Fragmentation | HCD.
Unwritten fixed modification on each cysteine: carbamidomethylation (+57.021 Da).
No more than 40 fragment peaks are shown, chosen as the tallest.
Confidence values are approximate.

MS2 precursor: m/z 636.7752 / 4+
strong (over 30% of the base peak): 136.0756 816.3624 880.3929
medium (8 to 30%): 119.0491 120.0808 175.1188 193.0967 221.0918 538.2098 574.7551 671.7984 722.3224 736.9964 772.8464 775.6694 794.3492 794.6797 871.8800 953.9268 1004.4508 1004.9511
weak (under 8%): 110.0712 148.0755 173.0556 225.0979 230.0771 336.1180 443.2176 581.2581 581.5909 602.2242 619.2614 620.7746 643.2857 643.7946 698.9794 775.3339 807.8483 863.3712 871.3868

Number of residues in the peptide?
The peptide has 23 residues.

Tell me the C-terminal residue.
Y, tyrosine.

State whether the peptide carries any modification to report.
Yes, oxidation on M18.

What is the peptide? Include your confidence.
YGDGGSTFQSTTGHCVHM(ox)RGLPY (prob. 0.90)

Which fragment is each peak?
574.76 y9 2+; 643.29 y10 2+ +H; 671.80 y11 2+ +G; 722.32 y12 2+ +T; 772.85 y13 2+ +T; 816.36 y14 2+ +S; 880.39 y15 2+ +Q; 953.93 y16 2+ +F; 1004.45 y17 2+ +T; 698.98 y18 3+ +S; 737.00 y20 3+ +GG; 775.33 y21 3+ +D; 794.35 y22 3+ +G; 221.09 b2 +YG; 336.12 b3 +D; 807.85 y14-NH3 2+; 871.39 y15-H2O 2+; 871.88 y15-NH3 2+; 193.10 a2; 620.77 precursor-CH4SO 4+; 173.06 internal GD; 110.07 imm(H); 120.08 imm(F); 136.08 imm(Y); 775.67 y21 3+ isotope; 794.68 y22 3+ isotope; 1004.95 y17 2+ isotope

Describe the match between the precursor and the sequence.
m/z (calc) = 636.7812; error = -9.5 ppm.

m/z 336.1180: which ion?
You are looking at b3 at m/z 336.1180, which corresponds to the first 3 residues (YGD), charge 1+.

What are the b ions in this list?
b2 and b3.